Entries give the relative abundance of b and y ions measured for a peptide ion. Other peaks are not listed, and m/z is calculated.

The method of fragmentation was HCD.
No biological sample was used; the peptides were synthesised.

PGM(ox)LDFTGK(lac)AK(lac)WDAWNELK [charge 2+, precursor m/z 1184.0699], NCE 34
147.113 [8086] y1,
155.081 [10000] b2,
260.197 [5977] y2,
389.239 [2661] y3,
503.282 [9321] y4,
689.362 [7642] y5,
760.399 [8823] y6,
875.426 [6372] y7,
1061.505 [7388] y8

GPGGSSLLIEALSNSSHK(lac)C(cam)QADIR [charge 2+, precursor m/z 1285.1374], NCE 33
175.119 [3542] y1,
212.103 [871] b3,
288.203 [10000] y2,
403.230 [782] y3,
669.357 [1299] b8

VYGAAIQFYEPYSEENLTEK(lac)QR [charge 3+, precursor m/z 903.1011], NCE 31
175.119 [7583] y1,
263.139 [1407] b2,
303.178 [2120] y2,
320.160 [2040] b3,
367.196 [582] y5^2,
462.235 [1505] b5,
503.294 [2810] y3,
545.280 [386] y8^2,
575.319 [533] b6,
632.336 [3606] y4,
653.318 [691] y10^2,
703.377 [1412] b7,
733.384 [10000] y5,
783.376 [1906] y12^2,
846.468 [2336] y6,
847.897 [284] y13^2,
850.446 [1382] b8,
960.511 [3394] y7,
1089.553 [2310] y8,
1142.552 [959] b10,
1218.596 [1763] y9,
1239.604 [573] b11,
1304.614 [276] y21^2,
1305.628 [2318] y10,
1468.691 [684] y11,
1489.700 [180] b13,
1565.744 [894] y12,
1857.850 [312] y14,
1974.912 [194] b17

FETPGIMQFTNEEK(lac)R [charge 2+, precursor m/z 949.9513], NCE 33
175.119 [10000] y1,
277.118 [1030] b2,
375.235 [421] y2,
747.363 [273] y5,
761.372 [870] y12^2,
848.411 [642] y6,
995.479 [1373] y7,
1123.538 [935] y8,
1254.578 [2583] y9,
1367.662 [453] y10,
1424.684 [390] y11,
1521.737 [748] y12

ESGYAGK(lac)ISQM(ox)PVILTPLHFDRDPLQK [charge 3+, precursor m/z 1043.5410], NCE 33
147.113 [775] y1,
217.082 [674] b2,
274.103 [2542] b3,
275.171 [1394] y2,
388.255 [330] y3,
437.167 [1116] b4,
485.308 [10000] y4,
508.204 [959] b5,
565.225 [486] b6,
578.299 [417] y9^2,
600.335 [295] y5,
634.841 [284] y10^2,
683.367 [2859] y11^2,
733.891 [1672] y12^2,
756.436 [3123] y6,
765.341 [2095] b7,
790.433 [1608] y13^2,
846.975 [1109] y14^2,
871.463 [1453] y7,
878.425 [905] b8,
945.036 [5913] y16^2,
1018.532 [3645] y8,
1018.554 [3645] y17^2,
1093.516 [423] b10,
1126.099 [5361] y19^2,
1155.591 [2301] y9,
1182.641 [2581] y20^2,
1240.551 [417] b11,
1268.675 [692] y10,
1311.210 [1461] y22^2,
1346.728 [1288] y23^2,
1365.727 [9399] y11,
1436.673 [591] b13,
1466.775 [4312] y12,
1579.859 [3835] y13,
1692.943 [1884] y14,
1889.064 [2255] y16

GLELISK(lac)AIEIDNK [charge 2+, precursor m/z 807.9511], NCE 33
147.113 [1356] y1,
171.113 [8613] b2,
261.156 [3372] y2,
300.155 [10000] b3,
376.183 [3452] y3,
413.239 [4868] b4,
489.267 [3267] y4,
526.324 [688] b5,
613.356 [277] b6,
618.309 [3228] y5,
731.393 [2317] y6,
802.430 [3445] y7,
884.509 [222] b8,
1002.547 [1764] y8,
1089.579 [6968] y9,
1202.663 [2849] y10,
1315.747 [815] y11,
1444.789 [252] y12

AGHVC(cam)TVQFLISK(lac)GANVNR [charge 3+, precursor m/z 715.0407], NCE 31
129.066 [160] b2,
175.119 [4888] y1,
266.125 [751] b3,
289.162 [2340] y2,
313.639 [208] b6^2,
365.193 [1383] b4,
388.230 [882] y3,
415.728 [322] y7^2,
459.244 [415] y8^2,
502.273 [2732] y4,
573.310 [959] y5,
626.271 [182] b6,
630.332 [9136] y6,
759.425 [756] y13^2,
785.906 [114] b14^2,
821.424 [93] b15^2,
830.448 [2103] y7,
878.446 [163] b16^2,
889.965 [1053] y15^2,
917.480 [10000] y8,
927.980 [906] b17^2,
1000.467 [149] b9,
1030.564 [3994] y9,
1143.648 [960] y10,
1226.635 [249] b11,
1313.667 [236] b12